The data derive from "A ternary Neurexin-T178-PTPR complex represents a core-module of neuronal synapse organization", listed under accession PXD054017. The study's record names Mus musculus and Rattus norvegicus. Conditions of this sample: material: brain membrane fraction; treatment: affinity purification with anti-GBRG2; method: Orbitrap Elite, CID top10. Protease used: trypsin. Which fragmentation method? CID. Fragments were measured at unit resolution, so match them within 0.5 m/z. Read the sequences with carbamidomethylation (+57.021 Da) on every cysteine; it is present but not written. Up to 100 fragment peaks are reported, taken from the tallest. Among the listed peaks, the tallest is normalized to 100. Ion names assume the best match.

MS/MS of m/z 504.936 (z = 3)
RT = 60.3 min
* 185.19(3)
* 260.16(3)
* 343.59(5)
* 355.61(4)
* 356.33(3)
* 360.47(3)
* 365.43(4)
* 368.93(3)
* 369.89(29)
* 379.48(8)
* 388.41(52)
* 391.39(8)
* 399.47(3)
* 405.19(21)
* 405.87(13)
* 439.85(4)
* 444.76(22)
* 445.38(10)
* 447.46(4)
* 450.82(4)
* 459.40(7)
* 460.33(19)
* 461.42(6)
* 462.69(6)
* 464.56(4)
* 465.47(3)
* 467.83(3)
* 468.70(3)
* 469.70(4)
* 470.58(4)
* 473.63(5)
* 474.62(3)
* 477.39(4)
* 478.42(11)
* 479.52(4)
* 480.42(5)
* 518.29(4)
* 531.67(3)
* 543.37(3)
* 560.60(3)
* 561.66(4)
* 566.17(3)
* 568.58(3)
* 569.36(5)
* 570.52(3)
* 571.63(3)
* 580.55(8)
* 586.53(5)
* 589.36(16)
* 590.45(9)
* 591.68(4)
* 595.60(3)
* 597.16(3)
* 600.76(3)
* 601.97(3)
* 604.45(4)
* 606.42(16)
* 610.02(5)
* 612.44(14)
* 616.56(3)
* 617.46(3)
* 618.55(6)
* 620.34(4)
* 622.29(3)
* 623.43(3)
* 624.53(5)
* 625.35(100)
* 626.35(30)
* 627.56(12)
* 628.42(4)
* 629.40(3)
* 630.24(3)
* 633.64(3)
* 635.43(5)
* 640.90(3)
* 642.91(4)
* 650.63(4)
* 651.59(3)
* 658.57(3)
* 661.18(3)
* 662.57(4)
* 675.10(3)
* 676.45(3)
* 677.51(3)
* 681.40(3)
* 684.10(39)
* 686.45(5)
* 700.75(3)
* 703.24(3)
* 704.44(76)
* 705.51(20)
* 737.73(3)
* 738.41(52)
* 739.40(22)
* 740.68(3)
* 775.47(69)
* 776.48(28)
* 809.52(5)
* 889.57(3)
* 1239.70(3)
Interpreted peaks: 260.16 = y(2), 460.33 = y(4), 589.36 = y(5), 704.44 = y(6), 775.47 = y(7), 388.41 = y(7) 2+, 444.76 = y(8) 2+, 478.42 = b(4), 625.35 = b(5), 738.41 = b(6), 369.89 = b(6) 2+, 809.52 = b(7), 405.19 = b(7) 2+, 684.10 = b(12) 2+, 356.33 = y(3)-NH3, 379.48 = y(7)-H2O 2+, 461.42 = y(4) iso1, 479.52 = b(4) iso1, 626.35 = b(5) iso1, 705.51 = y(6) iso1, 739.40 = b(6) iso1, 776.48 = y(7) iso1
Proposed peptide: KYDAFLAS[Formyl]ESLIK 0.90
Modifications: formylation on S8 | Theoretical neutral mass: 1511.7872 Da | Share of listed intensity explained: 65% | Backbone bonds with an ion: 8 of 12